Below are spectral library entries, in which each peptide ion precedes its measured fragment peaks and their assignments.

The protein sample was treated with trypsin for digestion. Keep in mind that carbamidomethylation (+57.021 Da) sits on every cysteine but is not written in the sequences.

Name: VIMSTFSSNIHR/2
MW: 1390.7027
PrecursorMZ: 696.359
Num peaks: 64
84.055 36
84.089 34
86.103 54
86.111 34
101.080 26
110.081 26
115.057 31
129.072 26
130.092 30
136.083 39
147.122 26
157.068 39
167.092 30
174.100 38
175.124 28
183.102 24
185.173 100
202.091 30
212.113 30
213.092 42
213.167 38
234.144 29
251.115 26
252.149 42
260.205 48
277.154 26
302.119 27
312.174 24 y2
362.158 31
376.156 35
425.272 26
479.254 25
480.248 43
491.199 40
496.269 23
497.265 43
535.290 31
558.220 21
575.241 53
593.278 23
595.309 21
665.390 23
675.355 23
692.388 47
713.360 69 y6
776.429 26
793.446 54
804.401 31
821.407 30
821.470 26
822.482 27
823.440 48
843.425 24
860.410 26
860.447 58
961.473 72 y8
1033.511 26
1034.516 34
1048.504 42 y9
1049.479 30
1049.553 26
1179.555 54
1180.526 38
1395.673 31
Confidence: near certain

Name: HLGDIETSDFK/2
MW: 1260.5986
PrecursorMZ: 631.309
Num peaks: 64
84.089 23
86.105 22
93.051 7
110.079 100
120.088 33
129.111 29
130.091 12
138.073 8
147.121 15
147.130 7
178.136 11
178.145 36
195.083 9
201.133 7
206.136 15
213.095 15
215.144 7
223.161 79
229.126 13
234.130 10
235.115 7
243.145 9
251.160 61
258.148 8
276.183 12
277.165 7
286.109 10
286.139 11
286.155 16
290.161 13 b3-H2O
290.182 11
294.177 14 y2
294.191 34
294.212 10
304.129 11
308.183 6
326.176 6
344.191 7
358.173 9
369.172 6
371.228 10
397.158 14
405.190 9 b4-H2O
409.211 16 y3
415.174 24
423.193 15 b4
423.209 19
433.165 8
496.244 16 y4
508.272 8
508.303 10
536.289 15 b5
552.223 6
597.280 20 y5
647.324 7 b6-H2O
665.315 9 b6
726.325 7 y6
839.408 8 y7
950.401 11 b9-H2O
968.425 11 b9
1011.445 15 y9
1011.482 14
1124.507 12
1124.565 7 y10
Confidence: near certain